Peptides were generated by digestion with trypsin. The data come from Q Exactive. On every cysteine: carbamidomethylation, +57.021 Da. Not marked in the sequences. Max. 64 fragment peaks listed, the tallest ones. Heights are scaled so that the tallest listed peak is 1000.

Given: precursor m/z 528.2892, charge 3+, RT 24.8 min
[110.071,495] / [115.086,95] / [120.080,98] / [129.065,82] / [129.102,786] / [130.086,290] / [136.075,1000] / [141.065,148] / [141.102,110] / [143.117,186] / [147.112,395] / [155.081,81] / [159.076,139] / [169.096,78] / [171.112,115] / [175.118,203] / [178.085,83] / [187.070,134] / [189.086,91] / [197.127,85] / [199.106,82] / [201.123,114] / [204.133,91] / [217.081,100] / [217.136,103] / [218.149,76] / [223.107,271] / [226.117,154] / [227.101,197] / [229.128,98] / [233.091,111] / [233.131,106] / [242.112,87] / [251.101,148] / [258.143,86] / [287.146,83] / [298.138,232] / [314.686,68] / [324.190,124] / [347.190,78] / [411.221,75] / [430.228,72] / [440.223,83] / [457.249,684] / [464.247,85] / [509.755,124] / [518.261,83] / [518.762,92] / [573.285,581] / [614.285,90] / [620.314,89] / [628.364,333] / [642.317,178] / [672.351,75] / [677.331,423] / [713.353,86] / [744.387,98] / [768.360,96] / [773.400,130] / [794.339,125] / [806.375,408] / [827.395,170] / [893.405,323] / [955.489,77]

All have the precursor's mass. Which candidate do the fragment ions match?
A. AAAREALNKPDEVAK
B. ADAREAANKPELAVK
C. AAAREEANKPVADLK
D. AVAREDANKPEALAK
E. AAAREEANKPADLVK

AVAREDANKPEALAK, choice D. Match counts for b and y ions: 2 for A, 3 for B, 1 for C, 9 for D and 1 for E.

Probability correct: 99%
What each peak is:
147.11	y1
218.15	y2
628.36	y6
314.69	y6++
171.11	b2
642.32	b6
713.35	b7
827.40	b8
955.49	b9
129.10	y1-H2O
130.09	y1-NH3
201.12	y2-NH3
518.26	b10-NH3++
143.12	a2
518.76	b10-NH3++ iso1